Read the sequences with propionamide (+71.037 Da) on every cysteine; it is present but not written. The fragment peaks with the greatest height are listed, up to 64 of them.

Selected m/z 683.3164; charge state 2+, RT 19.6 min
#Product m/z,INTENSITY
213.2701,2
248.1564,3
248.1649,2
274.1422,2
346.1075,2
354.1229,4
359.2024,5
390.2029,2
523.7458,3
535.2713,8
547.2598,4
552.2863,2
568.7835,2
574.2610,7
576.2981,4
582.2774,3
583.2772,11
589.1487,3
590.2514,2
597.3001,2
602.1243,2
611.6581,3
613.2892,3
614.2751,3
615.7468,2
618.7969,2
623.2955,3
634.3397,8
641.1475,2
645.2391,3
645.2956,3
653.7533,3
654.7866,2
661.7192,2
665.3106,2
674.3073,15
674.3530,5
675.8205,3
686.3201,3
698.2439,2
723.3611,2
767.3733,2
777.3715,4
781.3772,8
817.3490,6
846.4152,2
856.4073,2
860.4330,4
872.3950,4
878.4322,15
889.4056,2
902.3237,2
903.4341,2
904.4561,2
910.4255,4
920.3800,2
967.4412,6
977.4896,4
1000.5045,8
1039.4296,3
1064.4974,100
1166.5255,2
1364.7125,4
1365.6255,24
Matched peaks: 1064.50 is y(10), 1365.63 is prec, 674.31 is prec-H2O(2+), 583.28 is y(11)(2+), 634.34 is y(6), 781.38 is y(7), 535.27 is y(5), 574.26 is y(11)-H2O(2+), 967.44 is y(9), 910.43 is y(8), 248.16 is y(2), 523.75 is y(10)-H2O(2+), 274.14 is a(3), 618.80 is y(12)(2+)
Peptide call: EATPGEM[Oxidation]VSAETK
Estimated confidence: very high, 99%
Competing matches: n/a
Modifications: oxidation on M7 | Elemental formula: C55H92N14O24S | Monoisotopic mass: 1364.6130 Da | Precursor error: +3.9 ppm | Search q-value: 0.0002 | Organism: Homo sapiens | Observed mass: 1364.618 Da | Order taken from the database: S9-E11, T12-K13

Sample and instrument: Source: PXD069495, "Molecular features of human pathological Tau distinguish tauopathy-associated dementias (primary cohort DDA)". The sample derives from Homo sapiens. Conditions of this sample: material: cerebral cortex; clinical group: Alzheimer disease; extract: sarkosyl-insoluble fraction. Digestion protease: trypsin. The mass spectrometer used for acquisition was timsTOF Pro.